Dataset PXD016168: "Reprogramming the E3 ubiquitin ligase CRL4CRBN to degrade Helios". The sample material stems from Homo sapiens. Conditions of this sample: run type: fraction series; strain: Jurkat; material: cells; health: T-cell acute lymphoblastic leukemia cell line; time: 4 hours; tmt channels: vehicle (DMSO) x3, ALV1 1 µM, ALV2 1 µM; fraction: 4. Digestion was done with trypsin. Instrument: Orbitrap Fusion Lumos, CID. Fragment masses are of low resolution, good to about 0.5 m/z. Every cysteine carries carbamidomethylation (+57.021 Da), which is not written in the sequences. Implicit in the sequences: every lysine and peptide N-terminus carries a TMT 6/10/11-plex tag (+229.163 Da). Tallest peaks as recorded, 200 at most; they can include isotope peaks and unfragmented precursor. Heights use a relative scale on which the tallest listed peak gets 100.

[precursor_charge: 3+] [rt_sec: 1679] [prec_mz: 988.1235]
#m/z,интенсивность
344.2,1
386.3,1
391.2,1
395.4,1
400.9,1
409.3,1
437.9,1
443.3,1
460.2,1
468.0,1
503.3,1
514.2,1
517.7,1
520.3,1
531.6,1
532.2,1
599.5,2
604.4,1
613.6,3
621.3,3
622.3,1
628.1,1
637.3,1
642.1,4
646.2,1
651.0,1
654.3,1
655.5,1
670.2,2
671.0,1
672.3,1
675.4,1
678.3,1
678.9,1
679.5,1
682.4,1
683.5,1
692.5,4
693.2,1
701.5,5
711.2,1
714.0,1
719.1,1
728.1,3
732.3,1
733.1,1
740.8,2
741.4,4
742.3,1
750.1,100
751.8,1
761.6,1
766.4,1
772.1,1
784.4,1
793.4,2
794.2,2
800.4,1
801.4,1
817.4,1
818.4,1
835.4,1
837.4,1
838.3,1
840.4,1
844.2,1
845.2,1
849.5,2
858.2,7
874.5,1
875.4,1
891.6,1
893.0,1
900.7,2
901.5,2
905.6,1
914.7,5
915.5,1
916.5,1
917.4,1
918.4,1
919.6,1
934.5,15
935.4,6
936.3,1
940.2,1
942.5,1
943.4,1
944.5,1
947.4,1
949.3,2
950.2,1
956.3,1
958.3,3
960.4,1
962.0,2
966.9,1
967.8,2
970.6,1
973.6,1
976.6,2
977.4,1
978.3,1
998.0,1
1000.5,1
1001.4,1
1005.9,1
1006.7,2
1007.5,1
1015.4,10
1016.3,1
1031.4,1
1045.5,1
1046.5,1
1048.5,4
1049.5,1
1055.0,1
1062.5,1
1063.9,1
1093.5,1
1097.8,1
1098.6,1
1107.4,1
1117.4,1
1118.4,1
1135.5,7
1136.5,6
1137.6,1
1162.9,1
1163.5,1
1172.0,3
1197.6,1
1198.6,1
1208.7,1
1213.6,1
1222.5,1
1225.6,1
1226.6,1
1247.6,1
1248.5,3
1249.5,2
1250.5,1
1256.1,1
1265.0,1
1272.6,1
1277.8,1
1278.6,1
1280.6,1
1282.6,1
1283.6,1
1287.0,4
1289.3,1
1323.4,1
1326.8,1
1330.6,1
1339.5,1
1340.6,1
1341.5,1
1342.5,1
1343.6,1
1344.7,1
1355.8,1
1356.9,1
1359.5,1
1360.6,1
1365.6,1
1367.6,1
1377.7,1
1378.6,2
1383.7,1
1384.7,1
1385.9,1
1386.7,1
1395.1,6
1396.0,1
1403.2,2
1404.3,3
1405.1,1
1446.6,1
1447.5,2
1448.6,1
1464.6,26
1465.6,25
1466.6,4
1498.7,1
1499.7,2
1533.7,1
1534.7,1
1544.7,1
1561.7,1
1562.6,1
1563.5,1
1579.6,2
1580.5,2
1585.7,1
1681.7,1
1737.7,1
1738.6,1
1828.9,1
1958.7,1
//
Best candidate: RGPNYTSGYGTN[+0.9840]SELSNPSETESER
Confidence: fairly confident
Formula: C119[13C]4H189N34[15N]O50; Error: +2.0 ppm; Matched intensity: 60%; Bonds covered: 11 of 24; Precursor neutral mass: 2961.349 Da; Residues whose order the peaks leave open: R1-Y9, S13-E14, P18-E20, T21-E22, S23-E24
Peak identities:
621.3 → y(5)
934.5 → y(8)
1048.5 → y(9)
1135.5 → y(10)
1248.5 → y(11)
1464.6 → y(13)
613.6 → b(9)++
642.1 → b(10)++
692.5 → b(11)++
750.1 → b(12)++
914.7 → b(15)++
1015.4 → b(17)++
1287.0 → b(22)++
1395.1 → b(24)++
740.8 → b(12)-H2O++
622.3 → y(5) iso1
935.4 → y(8) iso1
1049.5 → y(9) iso1
1136.5 → y(10) iso1
1249.5 → y(11) iso1
1465.6 → y(13) iso1